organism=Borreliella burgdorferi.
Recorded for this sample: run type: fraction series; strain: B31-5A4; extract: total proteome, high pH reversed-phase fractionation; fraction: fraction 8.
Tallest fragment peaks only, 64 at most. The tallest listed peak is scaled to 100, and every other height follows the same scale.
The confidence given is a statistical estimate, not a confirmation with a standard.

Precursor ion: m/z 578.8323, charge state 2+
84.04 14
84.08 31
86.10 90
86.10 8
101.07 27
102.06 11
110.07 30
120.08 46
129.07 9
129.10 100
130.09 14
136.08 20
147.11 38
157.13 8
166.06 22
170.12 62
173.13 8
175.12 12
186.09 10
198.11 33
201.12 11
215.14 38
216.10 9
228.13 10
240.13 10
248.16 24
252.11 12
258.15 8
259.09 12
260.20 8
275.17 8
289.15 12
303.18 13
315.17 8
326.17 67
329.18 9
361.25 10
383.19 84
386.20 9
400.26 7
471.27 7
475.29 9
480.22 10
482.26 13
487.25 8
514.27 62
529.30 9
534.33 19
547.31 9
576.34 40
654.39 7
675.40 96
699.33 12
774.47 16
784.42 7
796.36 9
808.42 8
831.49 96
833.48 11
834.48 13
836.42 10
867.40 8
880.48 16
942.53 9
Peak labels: y(1) +K (147.11); y(2) +T (248.16); y(5) +IEG (547.31); y(6) +K (675.40); b(2) +(-18.01)-EK (240.13); b(4) +IE (482.26); y(1)-H2O (129.10); y(1)-NH3 (130.09); y(5)-H2O (529.30); b(7)-H2O (834.48); a(1) (84.04); imm(K-NH3) (84.08); imm(L/I) (86.10); imm(E) (102.06)
Matches:
* (-18.01)-EKIEKIEGTK, 99%
Chemical formula: C51H89N13O17
Theoretical neutral mass: 1155.6499 Da
Precursor mass error: +0.1 ppm
Share of listed intensity explained: 32%
Cleavages seen: 5 of 9
Measured neutral mass: 1155.650 Da